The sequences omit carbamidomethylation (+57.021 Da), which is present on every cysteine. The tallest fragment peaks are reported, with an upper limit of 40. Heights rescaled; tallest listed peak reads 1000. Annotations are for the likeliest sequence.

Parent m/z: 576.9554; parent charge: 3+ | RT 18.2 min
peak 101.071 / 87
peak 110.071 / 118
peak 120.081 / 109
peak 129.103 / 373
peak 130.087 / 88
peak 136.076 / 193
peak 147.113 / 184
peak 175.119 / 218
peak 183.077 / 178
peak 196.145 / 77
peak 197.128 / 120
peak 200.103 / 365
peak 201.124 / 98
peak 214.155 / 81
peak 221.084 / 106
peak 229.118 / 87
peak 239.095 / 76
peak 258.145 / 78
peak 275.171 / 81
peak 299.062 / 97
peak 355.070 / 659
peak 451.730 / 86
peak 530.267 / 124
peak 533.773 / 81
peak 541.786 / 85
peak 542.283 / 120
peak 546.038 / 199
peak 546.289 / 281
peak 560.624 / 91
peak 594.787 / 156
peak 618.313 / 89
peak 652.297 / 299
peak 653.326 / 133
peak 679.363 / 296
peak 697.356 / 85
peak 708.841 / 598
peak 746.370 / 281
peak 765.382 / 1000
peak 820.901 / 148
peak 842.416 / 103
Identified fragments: y(13)++ 765.382, y(12)++ 708.841, b(2) 200.103, y(11)++ 652.297, y(1) 175.119, b(2)-NH3 183.077, y(10)++ 594.787, y(14)-NH3++ 820.901, y(9)++ 530.267, internal ID-CO 201.124, imm. Q 101.071, internal ID 229.118
Sequence: AQIIDEAREEAQAER
Reliability: 0.90
Monoisotopic mass: 1727.8438 Da; Precursor error: +0.3 ppm; Intensity explained: 43%; Cleavages seen: 6 of 14; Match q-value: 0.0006; From protein: ATP synthase subunit b (atpF, Q9KNH1); Residues: 84-98; Stretches of unproven order: A1-Q2, A7-E14

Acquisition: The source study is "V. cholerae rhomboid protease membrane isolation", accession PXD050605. Sample origin: Vibrio cholerae O1 biovar El Tor str. N16961. Sample details: strain: N16961; material: membrane fraction; fraction: gel band 10. Protein digestion was performed with trypsin. MS/MS acquired on Orbitrap Fusion Lumos.